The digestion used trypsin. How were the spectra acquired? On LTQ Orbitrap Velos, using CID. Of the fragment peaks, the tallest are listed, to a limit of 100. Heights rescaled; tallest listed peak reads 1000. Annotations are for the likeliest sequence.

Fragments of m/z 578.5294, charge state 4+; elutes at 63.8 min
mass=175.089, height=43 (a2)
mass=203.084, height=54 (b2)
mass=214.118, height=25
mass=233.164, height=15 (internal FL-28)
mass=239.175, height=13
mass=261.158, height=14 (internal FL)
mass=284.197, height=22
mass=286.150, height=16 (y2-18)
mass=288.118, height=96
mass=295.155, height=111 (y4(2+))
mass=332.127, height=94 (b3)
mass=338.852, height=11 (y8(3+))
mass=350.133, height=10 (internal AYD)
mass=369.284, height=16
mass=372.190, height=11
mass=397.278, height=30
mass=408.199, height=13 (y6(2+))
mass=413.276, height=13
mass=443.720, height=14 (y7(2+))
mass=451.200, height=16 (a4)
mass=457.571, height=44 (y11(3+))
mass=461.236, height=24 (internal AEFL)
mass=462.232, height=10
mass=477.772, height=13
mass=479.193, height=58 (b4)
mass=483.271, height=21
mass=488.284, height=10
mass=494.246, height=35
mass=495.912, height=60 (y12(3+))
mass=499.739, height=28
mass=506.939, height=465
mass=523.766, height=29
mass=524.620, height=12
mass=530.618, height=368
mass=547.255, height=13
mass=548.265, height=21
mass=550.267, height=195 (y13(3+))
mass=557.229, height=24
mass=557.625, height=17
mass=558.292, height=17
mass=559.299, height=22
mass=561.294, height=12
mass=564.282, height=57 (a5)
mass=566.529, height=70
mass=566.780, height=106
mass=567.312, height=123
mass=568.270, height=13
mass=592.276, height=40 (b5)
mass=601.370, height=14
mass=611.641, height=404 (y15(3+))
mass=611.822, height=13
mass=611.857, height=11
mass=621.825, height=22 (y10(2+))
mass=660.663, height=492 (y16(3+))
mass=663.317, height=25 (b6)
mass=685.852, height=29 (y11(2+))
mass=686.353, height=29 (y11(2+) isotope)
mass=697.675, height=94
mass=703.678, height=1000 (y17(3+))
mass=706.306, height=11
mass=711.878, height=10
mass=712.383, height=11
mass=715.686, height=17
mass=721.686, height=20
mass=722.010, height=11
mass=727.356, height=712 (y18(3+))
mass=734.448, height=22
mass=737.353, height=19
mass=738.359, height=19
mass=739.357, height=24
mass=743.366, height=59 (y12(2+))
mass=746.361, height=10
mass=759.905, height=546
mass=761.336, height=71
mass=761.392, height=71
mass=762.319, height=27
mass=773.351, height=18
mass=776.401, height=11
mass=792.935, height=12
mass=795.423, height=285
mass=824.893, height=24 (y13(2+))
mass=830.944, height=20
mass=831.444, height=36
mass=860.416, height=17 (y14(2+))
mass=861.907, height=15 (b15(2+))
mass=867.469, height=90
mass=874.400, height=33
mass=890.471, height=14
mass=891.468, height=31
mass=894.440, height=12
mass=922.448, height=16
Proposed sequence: MAEFLAYDQIDKAPEERER
P(correct): 0.99
Alternative assignments: none
Modifications: none | Monoisotopic mass: 2310.0950 Da | Precursor error: -2.8 ppm | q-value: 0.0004 | Observed mass: 2310.088 Da